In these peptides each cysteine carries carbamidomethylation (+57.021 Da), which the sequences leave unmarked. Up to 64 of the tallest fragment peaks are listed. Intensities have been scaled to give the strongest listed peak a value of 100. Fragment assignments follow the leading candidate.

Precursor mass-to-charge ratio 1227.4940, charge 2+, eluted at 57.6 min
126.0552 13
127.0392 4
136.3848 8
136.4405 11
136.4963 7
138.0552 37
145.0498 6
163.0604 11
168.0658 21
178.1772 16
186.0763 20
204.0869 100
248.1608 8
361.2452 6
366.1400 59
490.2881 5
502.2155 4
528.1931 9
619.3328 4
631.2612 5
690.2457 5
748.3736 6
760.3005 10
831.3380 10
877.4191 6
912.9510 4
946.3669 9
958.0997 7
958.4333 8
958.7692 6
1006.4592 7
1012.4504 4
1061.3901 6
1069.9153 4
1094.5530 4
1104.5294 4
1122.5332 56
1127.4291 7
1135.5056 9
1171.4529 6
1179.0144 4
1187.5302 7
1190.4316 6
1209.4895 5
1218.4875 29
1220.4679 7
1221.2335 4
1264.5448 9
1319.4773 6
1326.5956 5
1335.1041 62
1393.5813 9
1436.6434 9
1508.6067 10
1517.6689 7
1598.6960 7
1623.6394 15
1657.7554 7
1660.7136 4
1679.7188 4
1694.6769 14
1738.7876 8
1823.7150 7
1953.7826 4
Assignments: 248.16 [y2 +TK], 361.25 [y3 +I], 490.29 [y4 +E], 619.33 [y5 +E], 748.37 [y6 +E], 877.42 [y7 +E], 1006.46 [y8 +E], 1135.51 [y9 +E], 1264.54 [y10 +E], 1393.58 [y11 +E], 1508.61 [y12 +D], 1623.64 [y13 +D], 1694.68 [y14 +A], 1823.72 [y15 +E], 1069.92 [y18²⁺ +GQ(+0.98)E], 1127.43 [y19²⁺ +D], 502.22 [b5], 631.26 [b6 +E], 760.30 [b7 +E], 831.34 [b8 +A], 946.37 [b9 +D], 1061.39 [b10 +D], 1190.43 [b11 +E], 1319.48 [b12 +E], 1218.49 [precursor-H2O²⁺]
Peptide: ISDGQ(+0.98)EEADDEEEEEEEEITK, probability 0.95
Elemental formula: C97H148N22O52
Explained intensity: 27%
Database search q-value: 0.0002
Protein match: Protein canopy homolog 4 (Cnpy4, Q8BQ47)
Protein positions: 213-233

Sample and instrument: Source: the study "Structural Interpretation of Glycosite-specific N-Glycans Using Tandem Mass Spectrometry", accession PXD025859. Proteins reduced (DTT), alkylated (iodoacetamide), trypsin digested twice, desalted on C18/HLB; intact glycopeptides enriched by Oasis MAX and/or ZIC-HILIC in different orders; some treated with exoglycosidases; LC-MS/MS on Orbitrap Fusion Lumos with stepped collision energy. Recorded for this sample: organism: Mus musculus; material: brain; treatment: sialidase. Cleaved with trypsin. Which instrument and fragmentation? Orbitrap Fusion Lumos and HCD.